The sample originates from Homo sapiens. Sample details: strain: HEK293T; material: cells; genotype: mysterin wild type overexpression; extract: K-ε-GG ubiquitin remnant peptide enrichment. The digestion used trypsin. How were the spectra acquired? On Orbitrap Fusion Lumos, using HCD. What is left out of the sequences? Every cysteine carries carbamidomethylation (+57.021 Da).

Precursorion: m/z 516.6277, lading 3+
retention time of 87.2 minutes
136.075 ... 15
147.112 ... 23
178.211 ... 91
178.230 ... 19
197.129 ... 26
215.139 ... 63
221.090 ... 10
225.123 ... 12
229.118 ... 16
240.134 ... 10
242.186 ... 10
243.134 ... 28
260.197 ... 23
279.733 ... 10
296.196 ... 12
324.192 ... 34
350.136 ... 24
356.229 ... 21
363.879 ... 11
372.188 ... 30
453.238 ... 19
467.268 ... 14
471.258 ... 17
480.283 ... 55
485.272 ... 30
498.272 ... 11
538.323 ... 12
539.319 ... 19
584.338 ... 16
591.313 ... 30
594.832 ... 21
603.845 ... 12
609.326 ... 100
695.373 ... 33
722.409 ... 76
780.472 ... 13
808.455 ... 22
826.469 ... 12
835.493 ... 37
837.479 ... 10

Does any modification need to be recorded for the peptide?
Yes, it bears a diglycine remnant of ubiquitin on K5.

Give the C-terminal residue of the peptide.
K = lysine.

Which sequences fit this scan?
{"ELVEK[GG]LLEGYLK": "almost certain, 99%"}

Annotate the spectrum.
[(609.326, "y5"), (722.409, "y6"), (215.139, "a2"), (480.283, "y4"), (835.493, "y7"), (324.192, "b3-18"), (695.373, "b5-18"), (485.272, "int. EK[GG]L"), (591.313, "y5-18"), (372.188, "int. EK[GG]"), (243.134, "b2"), (350.136, "int. EGY"), (147.112, "y1"), (260.197, "y2"), (808.455, "b6-18"), (356.229, "int. K[GG]L"), (594.832, "y9-18^2"), (453.238, "b4-18"), (539.319, "y8^2"), (471.258, "int. VEK[GG]"), (229.118, "int. VE"), (584.338, "int. LVEK[GG]"), (136.075, "imm(Y)"), (826.469, "b6"), (603.845, "y9^2"), (225.123, "b2-18"), (242.186, "y2-18"), (221.090, "int. GY")]

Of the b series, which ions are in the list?
b2 and b6.

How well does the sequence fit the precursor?
Theory gives m/z 516.6275; the error is then +0.4 ppm.

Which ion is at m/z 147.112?
The ion y1 gives the peak at m/z 147.112; it corresponds to the last residue (K), charge 1+.

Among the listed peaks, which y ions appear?
y1, y2, y4, y5, y6, y7, y8 and y9.